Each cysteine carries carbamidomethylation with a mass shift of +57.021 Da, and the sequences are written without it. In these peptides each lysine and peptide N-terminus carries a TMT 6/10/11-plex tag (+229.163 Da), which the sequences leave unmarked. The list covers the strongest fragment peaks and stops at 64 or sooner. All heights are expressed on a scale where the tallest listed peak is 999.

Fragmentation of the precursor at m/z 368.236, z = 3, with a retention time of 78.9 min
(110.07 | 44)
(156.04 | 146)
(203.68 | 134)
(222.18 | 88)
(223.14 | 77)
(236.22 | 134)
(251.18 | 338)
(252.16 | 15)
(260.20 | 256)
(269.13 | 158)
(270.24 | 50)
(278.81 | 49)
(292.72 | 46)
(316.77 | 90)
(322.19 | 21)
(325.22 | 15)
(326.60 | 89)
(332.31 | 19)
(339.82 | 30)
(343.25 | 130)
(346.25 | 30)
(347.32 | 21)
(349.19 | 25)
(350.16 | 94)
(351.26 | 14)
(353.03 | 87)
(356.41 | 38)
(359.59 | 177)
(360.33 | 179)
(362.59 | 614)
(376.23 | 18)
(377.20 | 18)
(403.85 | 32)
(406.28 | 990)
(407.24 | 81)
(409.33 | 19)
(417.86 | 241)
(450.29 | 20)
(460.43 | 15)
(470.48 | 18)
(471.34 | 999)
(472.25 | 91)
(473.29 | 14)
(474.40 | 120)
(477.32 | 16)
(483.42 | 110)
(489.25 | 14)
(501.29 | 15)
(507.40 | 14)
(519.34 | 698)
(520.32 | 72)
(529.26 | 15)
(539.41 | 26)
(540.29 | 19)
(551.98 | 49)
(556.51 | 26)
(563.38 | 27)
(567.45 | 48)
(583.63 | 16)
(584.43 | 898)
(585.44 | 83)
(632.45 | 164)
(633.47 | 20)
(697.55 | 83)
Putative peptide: LQILHIH
Assignment confidence: firm
Competing matches: nothing close
Modified residues: only the fixed ones
Molecular formula: C49[13C]4H88N13[15N]O11
Matched intensity: 81%
Backbone bonds with an ion: 6 of 6
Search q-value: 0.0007
Protein: Vesicle-fusing ATPase (NSF, P46459)
Protein positions: 404-410
Observed mass: 1101.686 Da
Peak assignments: 110.07 (H immonium) | 156.04 (y1) | 203.68 (y3²⁺) | 236.22 (b2²⁺) | 251.18 (y2-H2O) | 260.20 (y4²⁺) | 269.13 (y2) | 316.77 (y5²⁺) | 343.25 (b1) | 349.19 (b4²⁺) | 362.59 (precursor-H2O³⁺) | 406.28 (y3) | 407.24 (y3 13C) | 417.86 (b5²⁺) | 471.34 (b2) | 472.25 (b2 13C) | 474.40 (b6²⁺) | 519.34 (y4) | 520.32 (y4 13C) | 556.51 (a3) | 567.45 (b3-NH3) | 584.43 (b3) | 585.44 (b3 13C) | 632.45 (y5) | 633.47 (y5 13C) | 697.55 (b4)

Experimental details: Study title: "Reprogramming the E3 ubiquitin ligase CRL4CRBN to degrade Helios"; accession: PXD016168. The origin of the sample is Homo sapiens. Recorded for this sample: run type: fraction series; strain: Jurkat; material: cells; health: T-cell acute lymphoblastic leukemia cell line; time: 4 hours; tmt channels: vehicle (DMSO) x3, ALV1 1 µM, ALV2 1 µM; fraction: 17. Proteins were digested with trypsin. The measurements used Orbitrap Fusion Lumos as the mass spectrometer and CID for fragmentation. Expect fragment mass errors of up to 0.5 m/z.